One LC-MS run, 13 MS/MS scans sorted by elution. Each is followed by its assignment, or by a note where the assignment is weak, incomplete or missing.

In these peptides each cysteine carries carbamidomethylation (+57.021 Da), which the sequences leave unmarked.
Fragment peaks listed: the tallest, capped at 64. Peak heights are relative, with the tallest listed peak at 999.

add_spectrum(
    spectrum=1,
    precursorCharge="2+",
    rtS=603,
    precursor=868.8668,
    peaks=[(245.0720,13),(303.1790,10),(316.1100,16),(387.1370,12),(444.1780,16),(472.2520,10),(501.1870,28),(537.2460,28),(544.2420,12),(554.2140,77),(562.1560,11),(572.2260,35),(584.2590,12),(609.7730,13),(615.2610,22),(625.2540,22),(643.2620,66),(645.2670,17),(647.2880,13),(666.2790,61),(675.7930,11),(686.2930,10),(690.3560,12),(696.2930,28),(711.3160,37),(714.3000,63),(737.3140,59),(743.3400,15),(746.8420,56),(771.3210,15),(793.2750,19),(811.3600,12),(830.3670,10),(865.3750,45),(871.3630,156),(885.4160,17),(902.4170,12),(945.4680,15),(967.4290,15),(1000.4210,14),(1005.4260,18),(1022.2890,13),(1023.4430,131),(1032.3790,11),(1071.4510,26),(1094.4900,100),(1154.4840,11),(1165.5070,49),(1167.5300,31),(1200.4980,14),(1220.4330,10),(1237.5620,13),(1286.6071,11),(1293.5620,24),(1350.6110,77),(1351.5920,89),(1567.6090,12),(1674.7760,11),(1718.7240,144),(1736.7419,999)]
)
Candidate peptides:
1. DEAAGGAAAGTQAESM(ox)QR | 0.99
Annotated peaks: 245.07 b2, 303.18 y2, 316.11 b3, 444.18 b5, 501.19 b6, 537.25 y4, 554.21 b7-H2O, 572.23 b7, 609.77 y12-H2O++, 625.25 b8-H2O, 643.26 b8, 647.29 y13++, 666.28 y5, 675.79 y14++, 696.29 b9-H2O, 711.32 y15++, 714.30 b9, 737.31 y6, 746.84 y16++, 771.32 b10, 811.36 y17++, 865.38 y7, 1000.42 b12, 1005.43 y9-H2O, 1023.44 y9, 1071.45 b13, 1094.49 y10, 1165.51 y11, 1200.50 b14, 1293.56 y13, 1350.61 y14, 1736.74 parent

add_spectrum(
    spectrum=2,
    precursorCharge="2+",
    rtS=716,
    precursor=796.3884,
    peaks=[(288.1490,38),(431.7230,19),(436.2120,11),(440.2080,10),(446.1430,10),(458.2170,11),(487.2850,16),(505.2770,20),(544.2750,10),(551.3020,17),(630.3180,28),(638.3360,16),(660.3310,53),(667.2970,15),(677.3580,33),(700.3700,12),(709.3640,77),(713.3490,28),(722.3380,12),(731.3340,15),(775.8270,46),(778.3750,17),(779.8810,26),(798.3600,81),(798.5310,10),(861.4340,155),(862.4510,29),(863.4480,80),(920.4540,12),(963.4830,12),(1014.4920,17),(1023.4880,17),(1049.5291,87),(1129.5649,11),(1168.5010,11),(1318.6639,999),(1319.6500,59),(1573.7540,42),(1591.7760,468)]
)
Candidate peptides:
1. SSVPTASTPSTATQTR | 0.90
Annotated peaks: 505.28 y4, 630.32 b7, 660.33 y6-NH3, 677.36 y6, 700.37 y14-H2O++, 709.36 y14++, 713.35 b8-H2O, 861.43 y8, 1049.53 y10, 1318.66 y13

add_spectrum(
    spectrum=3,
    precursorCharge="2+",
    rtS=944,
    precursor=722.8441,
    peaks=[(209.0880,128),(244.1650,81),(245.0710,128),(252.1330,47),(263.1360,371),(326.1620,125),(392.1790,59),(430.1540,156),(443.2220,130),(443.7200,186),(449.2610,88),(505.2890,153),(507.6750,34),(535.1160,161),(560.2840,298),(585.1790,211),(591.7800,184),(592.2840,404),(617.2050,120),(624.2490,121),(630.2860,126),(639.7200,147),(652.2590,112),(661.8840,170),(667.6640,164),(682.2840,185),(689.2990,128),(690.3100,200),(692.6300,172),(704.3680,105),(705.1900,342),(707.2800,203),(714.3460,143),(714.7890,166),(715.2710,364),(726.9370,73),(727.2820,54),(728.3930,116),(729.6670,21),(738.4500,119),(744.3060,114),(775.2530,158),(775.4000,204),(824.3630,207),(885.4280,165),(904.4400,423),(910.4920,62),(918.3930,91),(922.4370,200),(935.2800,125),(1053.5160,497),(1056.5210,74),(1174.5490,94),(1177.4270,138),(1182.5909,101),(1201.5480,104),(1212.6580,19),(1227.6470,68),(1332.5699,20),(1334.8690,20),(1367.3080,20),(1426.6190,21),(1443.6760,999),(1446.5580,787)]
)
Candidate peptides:
1. YVEPAPVGSGEDPK | 0.90
Annotated peaks: 244.17 y2, 263.14 b2, 392.18 b3, 443.22 y9++, 591.78 y12++, 689.30 y7, 714.35 parent-NH3++, 885.43 y9, 1053.52 y11, 1201.55 b12

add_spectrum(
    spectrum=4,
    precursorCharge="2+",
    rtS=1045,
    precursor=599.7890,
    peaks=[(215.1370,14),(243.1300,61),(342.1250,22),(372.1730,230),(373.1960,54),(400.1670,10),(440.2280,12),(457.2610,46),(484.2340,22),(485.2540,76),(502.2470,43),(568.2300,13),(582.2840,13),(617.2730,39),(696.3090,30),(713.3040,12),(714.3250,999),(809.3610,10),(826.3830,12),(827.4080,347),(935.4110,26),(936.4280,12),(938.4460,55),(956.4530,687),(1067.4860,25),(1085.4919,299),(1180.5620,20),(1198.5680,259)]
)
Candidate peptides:
1. IEELPDEPEK | 0.99
Annotated peaks: 215.14 a2, 243.13 b2, 342.13 PDE internal, 372.17 b3, 457.26 a4, 484.23 y4-H2O, 485.25 b4, 502.25 y4, 617.27 y5, 696.31 y6-H2O, 714.33 y6, 826.38 b7, 827.41 y7, 938.45 y8-H2O, 956.45 y8, 1067.49 y9-H2O, 1085.49 y9, 1198.57 parent

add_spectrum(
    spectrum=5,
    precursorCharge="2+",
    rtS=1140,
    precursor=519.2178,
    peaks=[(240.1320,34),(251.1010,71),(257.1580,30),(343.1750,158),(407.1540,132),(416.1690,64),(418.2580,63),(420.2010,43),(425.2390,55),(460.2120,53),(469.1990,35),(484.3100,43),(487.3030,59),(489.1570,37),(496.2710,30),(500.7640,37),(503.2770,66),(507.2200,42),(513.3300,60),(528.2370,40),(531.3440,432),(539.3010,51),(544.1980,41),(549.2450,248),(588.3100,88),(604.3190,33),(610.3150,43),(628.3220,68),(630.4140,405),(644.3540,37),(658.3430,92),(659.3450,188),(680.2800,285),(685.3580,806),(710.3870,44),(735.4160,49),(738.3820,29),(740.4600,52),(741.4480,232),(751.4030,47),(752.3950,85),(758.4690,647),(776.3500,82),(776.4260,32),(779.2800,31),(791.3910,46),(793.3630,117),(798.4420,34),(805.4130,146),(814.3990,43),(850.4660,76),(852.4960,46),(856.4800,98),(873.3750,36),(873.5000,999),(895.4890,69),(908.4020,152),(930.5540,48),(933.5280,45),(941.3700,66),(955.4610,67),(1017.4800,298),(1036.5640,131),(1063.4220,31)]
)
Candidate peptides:
1. EDIMENMR | 0.90
Annotated peaks: 420.20 y3, 549.25 y4, 680.28 y5, 776.35 y6-NH3, 793.36 y6, 908.40 y7
Probable co-eluting peptide: AAPIPGGIDAR [z=2] - 240.13 b3, 588.31 y6, 685.36 y7, 798.44 y8

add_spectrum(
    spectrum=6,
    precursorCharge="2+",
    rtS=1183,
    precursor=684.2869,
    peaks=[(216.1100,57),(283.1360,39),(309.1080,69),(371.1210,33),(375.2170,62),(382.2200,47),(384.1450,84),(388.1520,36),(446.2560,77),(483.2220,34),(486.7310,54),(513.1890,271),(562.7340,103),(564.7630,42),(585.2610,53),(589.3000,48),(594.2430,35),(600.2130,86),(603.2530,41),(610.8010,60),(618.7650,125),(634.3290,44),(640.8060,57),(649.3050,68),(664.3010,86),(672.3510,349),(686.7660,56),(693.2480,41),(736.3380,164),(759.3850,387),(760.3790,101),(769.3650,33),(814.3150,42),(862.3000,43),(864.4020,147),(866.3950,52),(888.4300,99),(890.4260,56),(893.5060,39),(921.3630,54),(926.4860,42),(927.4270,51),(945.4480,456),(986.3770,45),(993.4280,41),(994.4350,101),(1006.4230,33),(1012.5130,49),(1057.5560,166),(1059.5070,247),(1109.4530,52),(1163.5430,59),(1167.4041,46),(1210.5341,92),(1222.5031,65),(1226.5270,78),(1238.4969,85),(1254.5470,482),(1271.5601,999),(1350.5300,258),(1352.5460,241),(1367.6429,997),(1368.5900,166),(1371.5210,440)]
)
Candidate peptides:
1. GWMEQSGMGTGAR | 0.90
Annotated peaks: 216.11 a2, 562.73 y11++, 649.31 y7, 736.34 y8, 864.40 y9, 993.43 y10

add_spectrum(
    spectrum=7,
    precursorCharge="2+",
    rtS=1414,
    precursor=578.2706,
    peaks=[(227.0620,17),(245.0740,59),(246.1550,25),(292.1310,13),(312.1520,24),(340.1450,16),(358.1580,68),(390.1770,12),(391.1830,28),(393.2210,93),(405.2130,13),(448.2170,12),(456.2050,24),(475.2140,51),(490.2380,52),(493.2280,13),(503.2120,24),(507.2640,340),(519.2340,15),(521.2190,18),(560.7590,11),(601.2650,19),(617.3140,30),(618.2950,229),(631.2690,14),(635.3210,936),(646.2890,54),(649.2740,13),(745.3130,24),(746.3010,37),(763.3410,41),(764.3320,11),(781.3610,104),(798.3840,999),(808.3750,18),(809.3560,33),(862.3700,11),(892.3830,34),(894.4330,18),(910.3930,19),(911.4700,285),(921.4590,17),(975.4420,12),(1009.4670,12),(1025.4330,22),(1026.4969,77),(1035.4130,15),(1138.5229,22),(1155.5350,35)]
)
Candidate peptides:
1. EDLYQNFAR | 0.99
Annotated peaks: 227.06 b2-H2O, 245.07 b2, 246.16 y2, 340.15 b3-H2O, 358.16 b3, 390.18 QNF internal, 391.18 y6-NH3++, 393.22 y3, 405.21 LYQ internal, 490.24 y4-NH3, 493.23 a4, 503.21 b4-H2O, 507.26 y4, 521.22 b4, 618.30 y5-NH3, 631.27 b5-H2O, 635.32 y5, 649.27 b5, 745.31 b6-H2O, 746.30 b6-NH3, 781.36 y6-NH3, 798.38 y6, 892.38 b7-H2O, 894.43 y7-NH3, 910.39 b7, 911.47 y7, 1009.47 y8-NH3, 1026.50 y8, 1155.54 parent

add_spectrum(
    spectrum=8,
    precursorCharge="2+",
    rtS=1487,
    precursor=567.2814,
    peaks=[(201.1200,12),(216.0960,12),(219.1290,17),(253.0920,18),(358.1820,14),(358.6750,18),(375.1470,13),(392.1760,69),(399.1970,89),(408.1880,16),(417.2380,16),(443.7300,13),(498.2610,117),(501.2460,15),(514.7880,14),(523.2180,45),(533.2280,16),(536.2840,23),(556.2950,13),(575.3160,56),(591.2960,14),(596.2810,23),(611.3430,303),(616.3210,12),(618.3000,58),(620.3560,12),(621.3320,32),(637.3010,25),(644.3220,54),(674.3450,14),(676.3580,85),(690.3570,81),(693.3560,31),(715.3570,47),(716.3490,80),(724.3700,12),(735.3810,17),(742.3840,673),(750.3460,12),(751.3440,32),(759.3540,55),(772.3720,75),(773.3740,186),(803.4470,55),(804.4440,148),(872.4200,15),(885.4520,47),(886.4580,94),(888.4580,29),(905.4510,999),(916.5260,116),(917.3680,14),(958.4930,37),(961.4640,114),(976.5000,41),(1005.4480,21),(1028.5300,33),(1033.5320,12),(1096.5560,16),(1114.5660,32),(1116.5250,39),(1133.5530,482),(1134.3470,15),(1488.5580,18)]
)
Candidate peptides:
1. DLYMIVHDK | 0.99
Annotated peaks: 201.12 a2, 253.09 HD internal, 392.18 b3, 399.20 y3, 408.19 LYM internal, 498.26 y4, 501.25 y8-NH3++, 523.22 b4, 611.34 y5, 618.30 b5-H2O, 724.37 y6-H2O, 735.38 b6, 742.38 y6, 872.42 b7, 905.45 y7, 1133.55 parent

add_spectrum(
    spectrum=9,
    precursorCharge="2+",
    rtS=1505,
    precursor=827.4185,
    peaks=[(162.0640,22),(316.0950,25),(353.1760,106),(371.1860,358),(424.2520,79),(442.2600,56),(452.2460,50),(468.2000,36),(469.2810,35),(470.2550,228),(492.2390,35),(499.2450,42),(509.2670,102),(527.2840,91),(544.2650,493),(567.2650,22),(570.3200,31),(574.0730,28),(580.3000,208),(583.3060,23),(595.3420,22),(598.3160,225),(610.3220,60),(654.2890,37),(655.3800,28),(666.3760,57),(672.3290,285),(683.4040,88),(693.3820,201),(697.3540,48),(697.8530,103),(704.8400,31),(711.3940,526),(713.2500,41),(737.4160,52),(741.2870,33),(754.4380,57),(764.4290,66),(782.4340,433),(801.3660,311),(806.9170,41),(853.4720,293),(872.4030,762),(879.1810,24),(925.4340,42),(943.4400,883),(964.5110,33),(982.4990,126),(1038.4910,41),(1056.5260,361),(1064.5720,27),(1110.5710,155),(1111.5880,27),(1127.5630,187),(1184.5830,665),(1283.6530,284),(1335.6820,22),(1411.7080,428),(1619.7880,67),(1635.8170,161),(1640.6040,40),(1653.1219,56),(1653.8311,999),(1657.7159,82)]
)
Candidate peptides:
1. ELQVGALAAEQPQGDK | 0.99
Annotated peaks: 353.18 b3-H2O, 371.19 b3, 442.26 a4, 452.25 b4-H2O, 470.26 b4, 509.27 b5-H2O, 527.28 b5, 544.27 y5, 570.32 a6, 580.30 b6-H2O, 598.32 b6, 672.33 y6, 683.40 a7, 693.38 b7-H2O, 697.35 y14-H2O++, 697.85 y14-NH3++, 711.39 b7, 754.44 a8, 764.43 b8-H2O, 782.43 b8, 801.37 y7, 853.47 b9, 872.40 y8, 925.43 y9-H2O, 943.44 y9, 964.51 b10-H2O, 1056.53 y10, 1110.57 b11, 1127.56 y11, 1184.58 y12, 1283.65 y13, 1335.68 b13, 1411.71 y14, 1653.83 parent

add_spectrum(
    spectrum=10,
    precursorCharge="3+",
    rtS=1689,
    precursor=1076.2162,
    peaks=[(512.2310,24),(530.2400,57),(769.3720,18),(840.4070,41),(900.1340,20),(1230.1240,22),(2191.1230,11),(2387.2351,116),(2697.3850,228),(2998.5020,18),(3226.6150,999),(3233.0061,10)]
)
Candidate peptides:
1. VEETAPAAAPVEPVEPAPVAAEPATEAVKEEK | 0.60
2. another sequence or form | 0.40
Annotated peaks: 512.23 b5-H2O, 530.24 b5, 769.37 b8, 840.41 b9, 2191.12 y21, 2387.24 y23, 2697.39 y27, 2998.50 y30, 3226.62 parent

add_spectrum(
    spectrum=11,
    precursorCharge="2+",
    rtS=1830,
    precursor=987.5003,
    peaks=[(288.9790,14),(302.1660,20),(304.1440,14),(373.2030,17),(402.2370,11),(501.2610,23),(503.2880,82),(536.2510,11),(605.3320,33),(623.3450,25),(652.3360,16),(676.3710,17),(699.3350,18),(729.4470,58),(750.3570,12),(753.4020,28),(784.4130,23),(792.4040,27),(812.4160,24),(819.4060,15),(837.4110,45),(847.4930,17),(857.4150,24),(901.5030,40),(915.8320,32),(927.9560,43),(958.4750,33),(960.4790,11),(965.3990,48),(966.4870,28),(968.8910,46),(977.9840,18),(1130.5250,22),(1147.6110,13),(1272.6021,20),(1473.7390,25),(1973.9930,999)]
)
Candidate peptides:
1. STLAQSEIQDGDILTVQR | 0.90
Annotated peaks: 302.17 b3, 373.20 b4, 402.24 y3, 501.26 b5, 503.29 y4, 729.45 y6, 792.40 y14-H2O++, 812.42 b8-H2O, 901.50 y8, 958.48 b9, 1130.53 b11, 1473.74 y13, 1973.99 parent

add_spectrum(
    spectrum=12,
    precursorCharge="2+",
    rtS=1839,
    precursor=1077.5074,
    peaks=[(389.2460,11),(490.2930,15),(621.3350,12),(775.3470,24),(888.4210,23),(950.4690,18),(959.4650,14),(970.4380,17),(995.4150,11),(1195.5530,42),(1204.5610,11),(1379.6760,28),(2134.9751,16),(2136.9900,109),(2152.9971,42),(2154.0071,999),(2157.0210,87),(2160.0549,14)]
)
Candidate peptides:
1. LTQDSTELANMSNQMTTLR | 0.90
Annotated peaks: 389.25 y3, 490.29 y4, 621.34 y5, 775.35 b7, 888.42 b8, 950.47 y8, 959.47 b9, 970.44 y17++, 1195.55 y10, 1204.56 b11, 1379.68 y12, 2154.01 parent

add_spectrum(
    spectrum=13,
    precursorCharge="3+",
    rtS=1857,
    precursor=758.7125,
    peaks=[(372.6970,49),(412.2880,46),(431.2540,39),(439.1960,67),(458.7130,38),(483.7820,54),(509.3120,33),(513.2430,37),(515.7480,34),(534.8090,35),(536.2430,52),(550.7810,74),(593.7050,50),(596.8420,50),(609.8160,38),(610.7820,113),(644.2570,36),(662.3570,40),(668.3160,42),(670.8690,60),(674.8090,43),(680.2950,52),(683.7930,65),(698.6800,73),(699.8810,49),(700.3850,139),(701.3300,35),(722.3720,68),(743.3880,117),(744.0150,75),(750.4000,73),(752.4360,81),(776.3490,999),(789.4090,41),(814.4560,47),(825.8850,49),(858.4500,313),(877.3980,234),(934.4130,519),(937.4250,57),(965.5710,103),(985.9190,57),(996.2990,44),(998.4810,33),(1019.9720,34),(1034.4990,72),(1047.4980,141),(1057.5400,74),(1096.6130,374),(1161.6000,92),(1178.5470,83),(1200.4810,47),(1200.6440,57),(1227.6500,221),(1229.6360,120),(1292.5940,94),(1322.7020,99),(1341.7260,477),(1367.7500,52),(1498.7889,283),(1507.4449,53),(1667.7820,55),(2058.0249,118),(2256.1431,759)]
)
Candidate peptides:
1. LGLKPNQTLMMLGTPSGDSASR | 0.90
Annotated peaks: 412.29 b4, 439.20 y9++, 458.71 y10-H2O++, 515.75 y11-NH3++, 662.36 b12-NH3++, 670.87 b12++, 776.35 y8, 877.40 y9, 934.41 y10, 965.57 b9, 998.48 b20-NH3++, 1047.50 y11, 1096.61 b10, 1178.55 y12, 1227.65 b11, 1498.79 b14

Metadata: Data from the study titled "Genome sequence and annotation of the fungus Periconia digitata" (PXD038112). Sample origin: Periconia digitata. Experimental condition: strain: Y3 (CNCM I-4278); material: mycelium. Enzymatic digestion was performed using trypsin. The mass spectrometer used for acquisition was timsTOF Pro.